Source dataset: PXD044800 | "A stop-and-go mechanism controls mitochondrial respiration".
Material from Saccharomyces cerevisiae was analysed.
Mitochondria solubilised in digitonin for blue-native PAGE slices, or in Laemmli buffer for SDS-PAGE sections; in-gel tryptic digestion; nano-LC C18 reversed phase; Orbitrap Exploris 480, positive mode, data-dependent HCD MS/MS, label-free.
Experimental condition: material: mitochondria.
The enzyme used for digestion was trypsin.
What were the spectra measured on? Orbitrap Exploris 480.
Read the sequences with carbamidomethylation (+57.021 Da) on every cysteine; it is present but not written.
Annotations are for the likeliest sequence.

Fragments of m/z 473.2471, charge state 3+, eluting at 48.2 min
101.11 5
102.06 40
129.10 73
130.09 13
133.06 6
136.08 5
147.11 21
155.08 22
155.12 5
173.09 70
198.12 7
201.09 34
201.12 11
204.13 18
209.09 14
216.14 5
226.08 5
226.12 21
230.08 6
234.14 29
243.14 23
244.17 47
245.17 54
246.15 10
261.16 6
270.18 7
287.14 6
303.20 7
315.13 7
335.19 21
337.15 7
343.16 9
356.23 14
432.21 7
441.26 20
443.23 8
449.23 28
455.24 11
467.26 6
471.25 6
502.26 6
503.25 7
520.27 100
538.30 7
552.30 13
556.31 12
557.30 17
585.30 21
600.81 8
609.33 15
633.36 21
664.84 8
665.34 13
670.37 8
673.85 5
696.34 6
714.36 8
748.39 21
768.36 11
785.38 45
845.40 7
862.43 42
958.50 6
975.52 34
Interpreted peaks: 520.27 y5, 129.10 y1-H2O, 173.09 a2, 785.38 b7, 862.43 y8, 102.06 Imm-E, 201.09 b2, 975.52 y9, 234.14 y2, 449.23 y4, 243.14 internal NK, 633.36 y6, 147.11 y1, 335.19 y3, 748.39 y7, 609.33 y11++, 356.23 internal NKI, 130.09 y1-NH3, 665.34 y12-NH3++, 552.30 y10++, 556.31 b5, 768.36 b7-NH3, 343.16 internal IND, 443.23 b4, 600.81 y11-NH3++, 664.84 y12-H2O++, 432.21 y4-NH3, 538.30 b5-H2O, 845.40 y8-NH3, 315.13 b3, 503.25 y5-NH3, 958.50 y9-NH3, 287.14 a3, 230.08 internal ND, 502.26 y5-H2O, 216.14 y2-H2O, 673.85 y12++, 101.11 Imm-K
Interpretation: AENKINDIANTSK, 99%
Modified residues: none; Chemical formula: C58H100N18O23; Theoretical neutral mass: 1416.7209 Da; Precursor mass error: -1.0 ppm; Explained intensity: 69%; Bonds covered: 12 of 12; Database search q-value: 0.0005; Neutral mass: 1416.719 Da; Specificity: one end was not made by the enzyme; Order taken from the database: none